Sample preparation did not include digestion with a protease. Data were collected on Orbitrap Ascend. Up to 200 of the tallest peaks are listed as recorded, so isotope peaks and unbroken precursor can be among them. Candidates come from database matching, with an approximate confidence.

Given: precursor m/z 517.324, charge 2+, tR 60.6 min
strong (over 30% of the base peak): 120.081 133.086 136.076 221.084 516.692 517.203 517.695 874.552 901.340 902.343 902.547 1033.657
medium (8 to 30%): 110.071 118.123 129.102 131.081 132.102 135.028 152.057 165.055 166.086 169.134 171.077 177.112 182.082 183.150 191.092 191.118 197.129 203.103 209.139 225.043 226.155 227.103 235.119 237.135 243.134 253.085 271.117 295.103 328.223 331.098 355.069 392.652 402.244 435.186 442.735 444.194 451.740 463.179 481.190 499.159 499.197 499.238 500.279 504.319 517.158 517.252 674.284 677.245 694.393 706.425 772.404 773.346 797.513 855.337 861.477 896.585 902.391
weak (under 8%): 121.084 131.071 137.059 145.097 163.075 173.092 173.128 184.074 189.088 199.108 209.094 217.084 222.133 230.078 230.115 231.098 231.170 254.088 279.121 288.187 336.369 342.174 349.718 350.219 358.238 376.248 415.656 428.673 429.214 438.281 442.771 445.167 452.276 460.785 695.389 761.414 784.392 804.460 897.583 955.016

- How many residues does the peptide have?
  Residue count: 9.

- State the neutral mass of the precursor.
  Multiplying (m/z − 1.00728) by 2 gives a neutral mass of 1032.633 Da.

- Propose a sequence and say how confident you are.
  HVIKVEPVI
How sure: near certain, 99%

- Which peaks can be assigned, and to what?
  902.547  b8
874.552  a8
209.139  a2
706.425  b6
237.135  b2
132.102  y1
896.585  y8
402.244  b7²⁺
110.071  imm. H
797.513  y7
328.223  y3
231.170  y2
350.219  b3
442.771  b8-H2O²⁺
897.583  y8 13C

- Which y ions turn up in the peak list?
  y1, y2, y3, y7 and y8.

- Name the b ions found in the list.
  b2, b3, b6, b7 and b8.

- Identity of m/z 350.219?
  Ion: b3. m/z: 350.219. Corresponds to the first 3 residues (HVI), charge 1+.